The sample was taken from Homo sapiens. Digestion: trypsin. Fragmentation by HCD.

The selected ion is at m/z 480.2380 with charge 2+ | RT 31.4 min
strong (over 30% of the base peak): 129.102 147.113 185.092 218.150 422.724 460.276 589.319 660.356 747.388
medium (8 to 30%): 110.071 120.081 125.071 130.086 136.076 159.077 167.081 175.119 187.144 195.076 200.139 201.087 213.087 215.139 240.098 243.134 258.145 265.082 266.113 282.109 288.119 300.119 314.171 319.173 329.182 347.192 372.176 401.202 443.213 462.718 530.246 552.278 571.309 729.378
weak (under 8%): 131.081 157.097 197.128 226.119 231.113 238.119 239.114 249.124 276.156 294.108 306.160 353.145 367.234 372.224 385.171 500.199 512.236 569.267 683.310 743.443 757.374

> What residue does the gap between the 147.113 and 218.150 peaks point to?
They sit 71.037 apart, and that matches alanine (A) (residue mass 71.037).

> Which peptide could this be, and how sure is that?
#1 DPSAELEAK, probability 0.99

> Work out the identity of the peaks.
129.102 -> y1-H2O+ | 130.086 -> y1-NH3+ | 131.081 -> internal SA-CO | 147.113 -> y1+ | 159.077 -> internal SA | 185.092 -> a2+ | 195.076 -> b2-H2O+ | 200.139 -> y2-H2O+ | 201.087 -> internal AE | 213.087 -> b2+ | 215.139 -> internal EL-CO | 218.150 -> y2+ | 243.134 -> internal EL | 282.109 -> b3-H2O+ | 288.119 -> internal SAE | 300.119 -> b3+ | 314.171 -> internal AEL | 329.182 -> y3-H2O+ | 347.192 -> y3+ | 353.145 -> b4-H2O+ | 372.176 -> internal ELE | 385.171 -> internal PSAE | 401.202 -> internal SAEL | 422.724 -> y8++ | 443.213 -> internal AELE | 460.276 -> y4+ | 500.199 -> b5+ | 571.309 -> y5-H2O+ | 589.319 -> y5+ | 660.356 -> y6+ | 729.378 -> y7-H2O+ | 747.388 -> y7+